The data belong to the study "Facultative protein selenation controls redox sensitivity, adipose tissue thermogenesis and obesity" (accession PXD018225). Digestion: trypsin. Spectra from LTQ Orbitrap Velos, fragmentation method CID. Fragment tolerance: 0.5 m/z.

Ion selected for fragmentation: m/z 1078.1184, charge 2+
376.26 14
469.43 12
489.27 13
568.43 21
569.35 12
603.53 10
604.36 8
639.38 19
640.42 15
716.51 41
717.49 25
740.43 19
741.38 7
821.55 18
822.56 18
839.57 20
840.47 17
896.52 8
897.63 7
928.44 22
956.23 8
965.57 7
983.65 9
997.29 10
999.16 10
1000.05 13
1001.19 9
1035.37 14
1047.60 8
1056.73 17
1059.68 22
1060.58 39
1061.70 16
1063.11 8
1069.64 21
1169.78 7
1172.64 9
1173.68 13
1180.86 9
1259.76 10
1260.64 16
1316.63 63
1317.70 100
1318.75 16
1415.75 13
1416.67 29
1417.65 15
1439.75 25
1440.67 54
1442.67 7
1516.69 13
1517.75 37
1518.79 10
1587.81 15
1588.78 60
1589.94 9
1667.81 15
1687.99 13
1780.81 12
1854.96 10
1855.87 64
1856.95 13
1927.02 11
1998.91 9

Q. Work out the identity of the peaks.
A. y1 376.26 | b3 469.43 | y2 489.27 | b4 568.43 | y3 603.53 | b5 639.38 | y4 716.51 | y4 iso1 717.49 | b6 740.43 | b6 iso1 741.38 | b7-H2O 821.55 | b7 839.57 | b8 896.52 | b9-H2O 965.57 | b9 983.65 | y6 1059.68 | y7 1172.64 | y8 1259.76 | y9 1316.63 | y10 1415.75 | b12 1439.75 | y11 1516.69 | y12 1587.81 | y15 1854.96

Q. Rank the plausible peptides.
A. [TMT6plex]-APAVATVGSIC[Nethylmaleimide]DLNLK[TMT6plex] (99%)

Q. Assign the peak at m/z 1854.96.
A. m/z 1854.96 is labelled y15, which refers to the last 15 residues (PAVATVGSICDLNLK), charge 1+.

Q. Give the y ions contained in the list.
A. y1, y2, y3, y4, y6, y7, y8, y9, y10, y11, y12 and y15.

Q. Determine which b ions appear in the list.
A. b3, b4, b5, b6, b7, b8, b9 and b12.